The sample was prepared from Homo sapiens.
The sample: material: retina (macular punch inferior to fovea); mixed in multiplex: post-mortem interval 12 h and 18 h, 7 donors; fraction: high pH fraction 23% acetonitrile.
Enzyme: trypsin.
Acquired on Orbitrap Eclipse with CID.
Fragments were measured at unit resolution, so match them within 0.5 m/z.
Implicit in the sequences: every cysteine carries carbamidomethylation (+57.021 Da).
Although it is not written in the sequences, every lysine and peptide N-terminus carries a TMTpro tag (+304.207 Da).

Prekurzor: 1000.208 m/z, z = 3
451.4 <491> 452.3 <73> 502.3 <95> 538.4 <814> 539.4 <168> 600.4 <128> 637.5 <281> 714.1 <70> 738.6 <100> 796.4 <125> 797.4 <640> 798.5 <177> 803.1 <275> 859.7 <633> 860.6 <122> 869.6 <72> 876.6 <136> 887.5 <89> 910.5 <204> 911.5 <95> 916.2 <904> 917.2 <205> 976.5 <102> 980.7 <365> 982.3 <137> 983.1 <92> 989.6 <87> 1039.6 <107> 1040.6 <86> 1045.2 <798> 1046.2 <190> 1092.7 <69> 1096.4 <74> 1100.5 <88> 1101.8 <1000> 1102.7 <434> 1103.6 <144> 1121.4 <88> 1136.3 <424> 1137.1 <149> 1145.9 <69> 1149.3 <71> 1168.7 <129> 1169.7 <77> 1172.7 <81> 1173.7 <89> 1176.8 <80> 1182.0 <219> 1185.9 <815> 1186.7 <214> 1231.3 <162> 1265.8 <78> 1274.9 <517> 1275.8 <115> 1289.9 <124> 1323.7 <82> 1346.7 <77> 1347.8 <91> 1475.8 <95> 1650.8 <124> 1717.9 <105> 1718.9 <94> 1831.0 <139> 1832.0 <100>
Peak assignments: y(1) at 451.4, y(1)+i at 452.3, y(2) at 538.4, y(2)+i at 539.4, y(3) at 637.5, b(10)^2 at 738.6, y(4) at 797.4, y(4)+i at 798.5, b(11)^2 at 803.1, b(12)^2 at 859.7, b(5) at 876.6, y(5) at 910.5, y(5)+i at 911.5, b(13)^2 at 916.2, b(14)^2 at 980.7, b(6) at 989.6, y(6) at 1039.6, y(6)+i at 1040.6, b(15)^2 at 1045.2, b(16)-H2O^2 at 1092.7, b(16)^2 at 1101.8, y(7) at 1168.7, y(7)+i at 1169.7, b(17)-H2O^2 at 1172.7, b(17)^2 at 1182.0, b(18)^2 at 1231.3, b(19)-H2O^2 at 1265.8, b(19)^2 at 1274.9, b(9) at 1346.7, b(10) at 1475.8, b(12) at 1717.9, b(12)+i at 1718.9, b(13) at 1831.0, b(13)+i at 1832.0
Likeliest peptide: ESILEILDEEELLEELCVSK (0.99)
Formula: C119[13C]14H222N24[15N]4O46S
Calculated monoisotopic mass: 2997.5965 Da
Share of listed intensity explained: 67%
Protein's organism: Homo sapiens
Observed mass: 2997.602 Da
Residues the ladder does not order: E1-E5, L7-E9